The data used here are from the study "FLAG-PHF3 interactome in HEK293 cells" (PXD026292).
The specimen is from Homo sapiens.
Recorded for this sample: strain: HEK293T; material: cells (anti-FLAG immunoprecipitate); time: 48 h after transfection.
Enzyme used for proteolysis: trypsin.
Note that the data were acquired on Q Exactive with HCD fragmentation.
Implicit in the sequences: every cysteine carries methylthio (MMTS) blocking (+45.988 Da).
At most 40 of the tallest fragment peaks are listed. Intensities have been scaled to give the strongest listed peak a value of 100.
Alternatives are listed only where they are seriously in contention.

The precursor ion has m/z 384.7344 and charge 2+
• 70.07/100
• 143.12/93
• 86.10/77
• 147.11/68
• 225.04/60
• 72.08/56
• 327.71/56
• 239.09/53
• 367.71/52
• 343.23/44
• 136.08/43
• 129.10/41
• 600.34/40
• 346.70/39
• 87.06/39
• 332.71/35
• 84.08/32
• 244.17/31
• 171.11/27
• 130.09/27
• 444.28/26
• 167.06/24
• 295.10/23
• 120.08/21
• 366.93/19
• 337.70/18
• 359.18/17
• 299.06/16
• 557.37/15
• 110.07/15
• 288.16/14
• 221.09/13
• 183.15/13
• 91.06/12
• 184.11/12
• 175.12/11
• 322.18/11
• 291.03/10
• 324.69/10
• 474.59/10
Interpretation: NPITPVK, 99%
Modifications: none
Precursor error: +0.1 ppm
Backbone bonds with an ion: 5 of 6
Protein match: Transcription factor E2F7 (E2F7, Q96AV8)
Position in protein: 65-71
Organism: Homo sapiens
Neutral mass: 767.454 Da
Order taken from the database: P5-V6
Ion assignments:
• 70.07/100 "imm. P"
• 143.12/93 "none"
• 86.10/77 "imm. L/I"
• 147.11/68 "y1"
• 225.04/60 "none"
• 72.08/56 "imm. V"
• 327.71/56 "y6++"
• 239.09/53 "none"
• 367.71/52 "none"
• 343.23/44 "y3"
• 136.08/43 "none"
• 129.10/41 "y1-H2O"
• 600.34/40 "none"
• 346.70/39 "none"
• 87.06/39 "a1"
• 332.71/35 "none"
• 84.08/32 "imm. K-NH3"
• 244.17/31 "none"
• 171.11/27 "none"
• 130.09/27 "y1-NH3"
• 444.28/26 "y4"
• 167.06/24 "none"
• 295.10/23 "none"
• 120.08/21 "none"
• 366.93/19 "none"
• 337.70/18 "none"
• 359.18/17 "none"
• 299.06/16 "none"
• 557.37/15 "y5"
• 110.07/15 "none"
• 288.16/14 "none"
• 221.09/13 "none"
• 183.15/13 "none"
• 91.06/12 "none"
• 184.11/12 "a2"
• 175.12/11 "none"
• 322.18/11 "none"
• 291.03/10 "none"
• 324.69/10 "none"
• 474.59/10 "none"